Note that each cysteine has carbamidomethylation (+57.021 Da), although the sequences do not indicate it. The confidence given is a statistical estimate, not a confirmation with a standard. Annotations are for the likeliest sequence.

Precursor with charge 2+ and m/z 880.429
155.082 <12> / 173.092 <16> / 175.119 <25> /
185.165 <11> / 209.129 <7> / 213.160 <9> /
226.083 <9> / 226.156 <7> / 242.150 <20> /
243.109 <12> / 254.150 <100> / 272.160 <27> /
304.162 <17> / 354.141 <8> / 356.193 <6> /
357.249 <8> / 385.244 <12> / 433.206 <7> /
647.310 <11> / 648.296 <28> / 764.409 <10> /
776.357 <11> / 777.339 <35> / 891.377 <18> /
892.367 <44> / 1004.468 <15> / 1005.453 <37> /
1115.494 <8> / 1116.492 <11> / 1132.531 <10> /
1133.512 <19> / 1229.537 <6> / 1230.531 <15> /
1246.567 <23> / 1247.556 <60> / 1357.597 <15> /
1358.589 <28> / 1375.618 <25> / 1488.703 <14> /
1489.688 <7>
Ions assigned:
y1 +R	175.119
y2 +E	304.162
y3 +Q[+0.9840]	433.206
y5 +SQ	648.296
y6 +E	777.339
y7 +D	892.367
y8 +L	1005.453
y9 +Q	1133.512
y10 +N	1247.556
y11 +Q	1375.618
y12 +L	1488.703
b2 +AT	173.092
b3 +V	272.160
b4 +L	385.244
y9-H2O	1115.494
y9-NH3	1116.492
y10-H2O	1229.537
y10-NH3	1230.531
y11-H2O	1357.597
y11-NH3	1358.589
b2-H2O	155.082
b3-H2O	254.150
a4	357.249
int VL-CO	185.165
int VL	213.160
int LQ	242.150
int QN	243.109
int LQN	356.193
Top hit: ATVLQNQLDESQQ[+0.9840]ER, 95%
Modified residues: deamidation on Q13; Intensity explained: 82%; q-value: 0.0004; Taxon: Homo sapiens; Stretches of unproven order: A1-T2, S11-Q12

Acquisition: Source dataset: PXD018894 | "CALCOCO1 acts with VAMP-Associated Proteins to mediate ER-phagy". This sample is of Homo sapiens origin. Experimental condition: strain: Flp-In T-REx HEK293; material: cell lysate; genotype: stable expression of EGFP-CALCOCO1; treatment: bait: EGFP-CALCOCO1; extract: GFP immunoprecipitate. Protease for the digest: trypsin. Fragment spectra were generated by HCD and measured on Q Exactive.